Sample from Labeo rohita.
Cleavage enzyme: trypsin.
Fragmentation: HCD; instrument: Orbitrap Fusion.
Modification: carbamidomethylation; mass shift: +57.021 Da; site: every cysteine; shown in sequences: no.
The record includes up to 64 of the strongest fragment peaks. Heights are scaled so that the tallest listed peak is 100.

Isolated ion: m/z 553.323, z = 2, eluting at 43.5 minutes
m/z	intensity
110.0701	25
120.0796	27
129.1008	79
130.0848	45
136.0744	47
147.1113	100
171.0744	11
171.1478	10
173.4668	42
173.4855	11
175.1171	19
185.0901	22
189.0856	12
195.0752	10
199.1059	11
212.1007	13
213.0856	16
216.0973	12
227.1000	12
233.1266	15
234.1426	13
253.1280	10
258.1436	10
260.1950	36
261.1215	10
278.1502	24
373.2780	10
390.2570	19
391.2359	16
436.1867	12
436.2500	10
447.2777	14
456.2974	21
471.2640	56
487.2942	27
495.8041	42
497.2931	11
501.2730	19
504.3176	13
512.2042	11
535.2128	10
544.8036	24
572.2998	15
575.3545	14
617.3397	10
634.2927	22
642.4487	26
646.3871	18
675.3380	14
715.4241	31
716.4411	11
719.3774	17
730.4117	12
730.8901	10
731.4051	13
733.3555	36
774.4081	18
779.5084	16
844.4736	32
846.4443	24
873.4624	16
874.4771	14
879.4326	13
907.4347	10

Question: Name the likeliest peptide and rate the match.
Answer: DPNHAVVLLK
Conf.: very high, 99%

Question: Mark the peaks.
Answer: y1 = 147.1113, y1-H2O = 129.1008, b9-H2O++ = 471.2640, y1-NH3 = 130.0848, y9++ = 495.8041, y2 = 260.1950, b7 = 733.3555, y9-NH3++ = 487.2942, y6 = 642.4487, Imm-H = 110.0701, b8 = 846.4443, precursor-NH3++ = 544.8036, a2 = 185.0901, b6 = 634.2927, y7++ = 390.2570, b2 = 213.0856, y7 = 779.5084, y8++ = 447.2777, int PN = 212.1007, b2-H2O = 195.0752, y3 = 373.2780

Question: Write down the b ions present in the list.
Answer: b2, b6, b7 and b8.

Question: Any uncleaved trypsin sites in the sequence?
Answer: No missed sites.

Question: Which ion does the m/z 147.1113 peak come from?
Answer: The peak at m/z 147.1113 is y1: the last residue (K), charge 1+.